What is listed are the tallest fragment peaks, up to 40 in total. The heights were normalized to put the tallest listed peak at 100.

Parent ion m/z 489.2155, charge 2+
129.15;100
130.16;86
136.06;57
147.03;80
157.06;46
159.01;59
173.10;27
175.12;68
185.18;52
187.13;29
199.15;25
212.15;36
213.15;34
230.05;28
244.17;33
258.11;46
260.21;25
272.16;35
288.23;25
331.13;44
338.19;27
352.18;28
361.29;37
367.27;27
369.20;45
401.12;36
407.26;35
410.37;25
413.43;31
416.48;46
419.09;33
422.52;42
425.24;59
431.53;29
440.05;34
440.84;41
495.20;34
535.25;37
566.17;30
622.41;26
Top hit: WASPS(ph)PPR
Confidence: favoured
Alternative assignments: WAS(ph)PSPPR [outside chance]
Source protein: Zinc finger protein 318 (Znf318, Q99PP2)
Measured neutral mass: 976.416 Da
Peak annotations (top candidate):
129.15;100 "n/a"
130.16;86 "n/a"
136.06;57 "n/a"
147.03;80 "n/a"
157.06;46 "y1-H2O"
159.01;59 "n/a"
173.10;27 "n/a"
175.12;68 "y1"
185.18;52 "n/a"
187.13;29 "n/a"
199.15;25 "n/a"
212.15;36 "n/a"
213.15;34 "n/a"
230.05;28 "a2"
244.17;33 "n/a"
258.11;46 "b2"
260.21;25 "n/a"
272.16;35 "y2"
288.23;25 "n/a"
331.13;44 "n/a"
338.19;27 "n/a"
352.18;28 "n/a"
361.29;37 "n/a"
367.27;27 "n/a"
369.20;45 "y3"
401.12;36 "n/a"
407.26;35 "n/a"
410.37;25 "n/a"
413.43;31 "n/a"
416.48;46 "n/a"
419.09;33 "n/a"
422.52;42 "n/a"
425.24;59 "n/a"
431.53;29 "n/a"
440.05;34 "parent-H3PO4^2"
440.84;41 "n/a"
495.20;34 "n/a"
535.25;37 "y5-H3PO4"
566.17;30 "n/a"
622.41;26 "y6-H3PO4"

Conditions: The material is from Mus musculus. Mass spectrometer: Orbitrap Fusion Lumos. Expect fragment mass errors of up to 0.5 m/z.